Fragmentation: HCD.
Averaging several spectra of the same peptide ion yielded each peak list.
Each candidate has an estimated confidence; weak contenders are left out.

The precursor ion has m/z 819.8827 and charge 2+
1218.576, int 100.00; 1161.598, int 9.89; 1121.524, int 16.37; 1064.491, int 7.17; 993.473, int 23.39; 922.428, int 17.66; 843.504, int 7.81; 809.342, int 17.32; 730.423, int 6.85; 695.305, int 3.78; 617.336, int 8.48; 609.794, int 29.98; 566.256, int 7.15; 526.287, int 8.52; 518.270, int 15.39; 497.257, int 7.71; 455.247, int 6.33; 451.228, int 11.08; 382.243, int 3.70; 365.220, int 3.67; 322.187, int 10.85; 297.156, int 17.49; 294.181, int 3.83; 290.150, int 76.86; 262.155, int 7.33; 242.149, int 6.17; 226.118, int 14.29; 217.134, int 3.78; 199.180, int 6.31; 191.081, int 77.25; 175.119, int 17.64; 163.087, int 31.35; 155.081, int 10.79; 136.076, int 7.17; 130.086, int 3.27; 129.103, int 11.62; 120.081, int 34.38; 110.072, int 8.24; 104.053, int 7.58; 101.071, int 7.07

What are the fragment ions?
175.119 is y1, 322.187 is y2, 451.228 is y3, 566.256 is y4, 695.305 is y5, 809.342 is y6, 922.428 is y7, 993.473 is y8, 1064.491 is y9, 1121.524 is y10, 1218.576 is y11, 609.794 is y11^2, 191.081 is b1, 290.150 is b2, 163.087 is a1, 262.155 is a2, 155.081 is int(PG), 226.118 is int(PGA), 297.156 is int(PGAA), 104.053 is imm M, 120.081 is imm F

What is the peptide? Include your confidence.
(carb)-FVMPGAALNEDEFR [very strong, 99%]

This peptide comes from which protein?
ATP-dependent 6-phosphofructokinase isozyme 2 (pfkB, P06999), residues 106 to 119.